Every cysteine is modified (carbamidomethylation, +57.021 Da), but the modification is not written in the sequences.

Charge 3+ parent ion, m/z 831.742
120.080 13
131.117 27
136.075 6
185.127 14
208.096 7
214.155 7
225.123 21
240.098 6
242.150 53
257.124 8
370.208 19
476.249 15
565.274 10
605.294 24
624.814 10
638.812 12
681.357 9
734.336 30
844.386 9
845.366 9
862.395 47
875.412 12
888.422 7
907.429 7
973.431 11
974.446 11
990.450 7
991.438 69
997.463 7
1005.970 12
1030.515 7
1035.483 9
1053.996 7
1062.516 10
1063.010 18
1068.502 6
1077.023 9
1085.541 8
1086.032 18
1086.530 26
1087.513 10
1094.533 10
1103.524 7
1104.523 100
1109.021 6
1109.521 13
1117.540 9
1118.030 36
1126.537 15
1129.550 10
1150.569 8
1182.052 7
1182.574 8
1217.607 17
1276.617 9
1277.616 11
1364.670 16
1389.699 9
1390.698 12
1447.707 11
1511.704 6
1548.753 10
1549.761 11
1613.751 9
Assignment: LQQLFNHTM[Oxidation]FILEQEEYQR[Label:13C(6)15N(4)]
Confidence: very strong, 98%
PTMs: oxidation on M9 and a heavy SILAC label on R19; Monoisotopic mass: 2492.2034 Da; Backbone bonds with an ion: 14 of 18; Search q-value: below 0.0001; Order not shown by the fragments: L1-Q2, F5-N6, H7-T8, Y17-Q18
Peak labels:
y8+: 1104.523
y7+: 991.438
b2+: 242.150
y6+: 862.395
y17-NH3++: 1118.030
y5+: 734.336
y4+: 605.294
b2-NH3+: 225.123
b3+: 370.208
y16++ isotope: 1063.010
y9+: 1217.607
y10+: 1364.670
y3+: 476.249
y17++: 1126.537
y1+: 185.127
imm F: 120.080
b10++: 638.812
y15++: 1005.970
b11+ isotope: 1390.698
y13++: 875.412
y11-CH4SO+: 1447.707
y12-CH4SO+ isotope: 1549.761
b10+ isotope: 1277.616
y7-H2O+: 973.431
b9++: 565.274
y12-CH4SO+: 1548.753
y17-CH4SO++: 1094.533
b9+: 1129.550
y16++: 1062.516
b10+: 1276.617
y17-H2O++: 1117.540
y6-NH3+: 845.366
y6-H2O+: 844.386
b11+: 1389.699
internal-QQ: 257.124
a2+: 214.155
y15-NH3++: 997.463
y16-CH4SO++: 1030.515
y16-NH3++: 1053.996
y18-NH3++: 1182.052
y11+: 1511.704
imm Y: 136.075

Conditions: The analysed material came from Homo sapiens. Conditions of this sample: strain: PC-3; material: cells; extract: streptavidin pull-down of APEX-biotinylated proteins; silac mix: light empty-vector APEX control and heavy APEX-G3BP1. The proteins were cleaved with trypsin. Fragmentation: HCD; instrument: Orbitrap Fusion Lumos.